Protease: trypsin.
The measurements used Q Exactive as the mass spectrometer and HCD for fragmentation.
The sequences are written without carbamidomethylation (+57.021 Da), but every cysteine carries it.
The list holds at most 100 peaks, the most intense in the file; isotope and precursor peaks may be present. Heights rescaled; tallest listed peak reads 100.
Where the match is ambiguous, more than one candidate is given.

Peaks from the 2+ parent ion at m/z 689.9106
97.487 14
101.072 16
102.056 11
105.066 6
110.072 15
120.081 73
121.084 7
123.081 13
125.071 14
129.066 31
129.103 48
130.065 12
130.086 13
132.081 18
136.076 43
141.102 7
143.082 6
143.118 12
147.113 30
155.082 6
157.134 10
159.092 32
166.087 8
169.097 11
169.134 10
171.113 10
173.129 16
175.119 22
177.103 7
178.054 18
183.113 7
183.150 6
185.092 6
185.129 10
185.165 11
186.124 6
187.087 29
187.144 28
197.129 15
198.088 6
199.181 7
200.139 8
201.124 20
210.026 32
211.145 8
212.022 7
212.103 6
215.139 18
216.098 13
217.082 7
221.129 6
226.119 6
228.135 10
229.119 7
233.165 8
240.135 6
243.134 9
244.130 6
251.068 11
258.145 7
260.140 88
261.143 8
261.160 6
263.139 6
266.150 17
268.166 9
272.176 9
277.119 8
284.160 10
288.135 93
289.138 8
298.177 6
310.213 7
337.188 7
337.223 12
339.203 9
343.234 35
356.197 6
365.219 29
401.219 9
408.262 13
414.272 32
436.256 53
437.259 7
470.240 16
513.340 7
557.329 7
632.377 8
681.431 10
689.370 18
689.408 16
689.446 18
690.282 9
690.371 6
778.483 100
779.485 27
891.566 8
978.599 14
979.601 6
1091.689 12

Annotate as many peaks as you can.
y1 (147.113), y3 (343.234), y4 (414.272), y5 (513.340), y7 (681.431), y8 (778.483), y9 (891.566), y10 (978.599), y11 (1091.689), b2 (288.135), b3 (401.219), y1-H2O (129.103), y1-NH3 (130.086), b4-H2O (470.240), a2 (260.140), PPA internal (266.150), PAV internal (268.166), SLP internal (298.177), PAVA internal (339.203), PPAV internal (365.219), PPAVA internal (436.256), immonium W (159.092), a2 M+1 (261.143), b2 M+1 (289.138), PPAVA internal M+1 (437.259), y8 M+1 (779.485), y10 M+1 (979.601)

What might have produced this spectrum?
TWLSLPPAVAPVK
Match probability: 99%
Lower-ranked matches: none found

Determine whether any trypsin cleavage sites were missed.
Missed sites: 0.

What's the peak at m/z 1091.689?
It is y11 at m/z 1091.689: the last 11 residues (LSLPPAVAPVK), charge 1+.

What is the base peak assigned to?
m/z: 778.483 | Ion: y8 | Description: the last 8 residues (PPAVAPVK), charge 1+